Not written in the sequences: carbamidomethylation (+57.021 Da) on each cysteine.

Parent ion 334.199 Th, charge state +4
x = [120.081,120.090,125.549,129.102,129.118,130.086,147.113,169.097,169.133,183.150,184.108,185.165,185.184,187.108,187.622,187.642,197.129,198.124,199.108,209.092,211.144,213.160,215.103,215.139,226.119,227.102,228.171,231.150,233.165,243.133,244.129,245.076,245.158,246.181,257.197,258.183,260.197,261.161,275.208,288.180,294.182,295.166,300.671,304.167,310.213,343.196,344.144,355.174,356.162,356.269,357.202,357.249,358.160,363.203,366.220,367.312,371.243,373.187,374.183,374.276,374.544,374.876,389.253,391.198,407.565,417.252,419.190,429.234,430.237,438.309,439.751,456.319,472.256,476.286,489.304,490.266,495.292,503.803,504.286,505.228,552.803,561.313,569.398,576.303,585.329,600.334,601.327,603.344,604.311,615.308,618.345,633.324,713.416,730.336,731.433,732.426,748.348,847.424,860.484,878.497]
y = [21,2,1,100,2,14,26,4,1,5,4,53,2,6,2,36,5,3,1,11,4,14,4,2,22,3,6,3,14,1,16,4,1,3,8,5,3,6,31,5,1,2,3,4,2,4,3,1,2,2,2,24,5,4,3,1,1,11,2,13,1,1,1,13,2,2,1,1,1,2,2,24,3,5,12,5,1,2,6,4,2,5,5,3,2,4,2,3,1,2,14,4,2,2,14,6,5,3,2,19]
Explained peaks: 120.081 = Imm-F, 129.102 = y1-H2O+, 130.086 = y1-NH3+, 147.113 = y1+, 185.165 = a2+, 187.108 = int. VD-CO, 187.642 = y3++, 213.160 = b2+, 215.103 = int. VD, 215.139 = int. LE-CO, 228.171 = int. VK, 233.165 = int. FL-CO, 243.133 = int. LE, 244.129 = int. DK, 245.076 = int. ED, 245.158 = y4++, 257.197 = y2-H2O+, 258.183 = y2-NH3+, 261.161 = int. FL, 275.208 = y2+, 300.671 = y5-H2O++, 343.196 = int. VDK, 344.144 = int. EDV, 356.269 = y3-H2O+, 357.249 = y3-NH3+, 358.160 = int. LED, 366.220 = y6++, 374.276 = y3+, 374.544 = y9+++, 374.876 = y9+++ isotope, 389.253 = int. KFL, 391.198 = int. DKF, 407.565 = y10+++, 439.751 = y7++, 489.304 = y4+, 490.266 = int. VDKF, 495.292 = y8-NH3++, 503.803 = y8++, 505.228 = int. FLED, 552.803 = y9-NH3++, 561.313 = y9++, 600.334 = y5-H2O+, 603.344 = b5+, 618.345 = y5+, 713.416 = y6-H2O+, 731.433 = y6+, 860.484 = y7-H2O+, 878.497 = y7+
Hits:
#1 LVDKFLEDVKK, firm, 99%
Modified residues: none | Formula: C62H104N14O18 | Calculated monoisotopic mass: 1332.7653 Da | Matched intensity: 73% | Cleavages seen: 10 of 10 | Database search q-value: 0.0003 | Protein: Alpha-1-antitrypsin (SERPINA1, P01009) | Neutral mass: 1332.767 Da

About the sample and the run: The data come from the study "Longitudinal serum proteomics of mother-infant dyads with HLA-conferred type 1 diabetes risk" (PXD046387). The specimen is from Homo sapiens. The digest was prepared with trypsin. Precursors were fragmented using HCD; instrument: Q Exactive HF.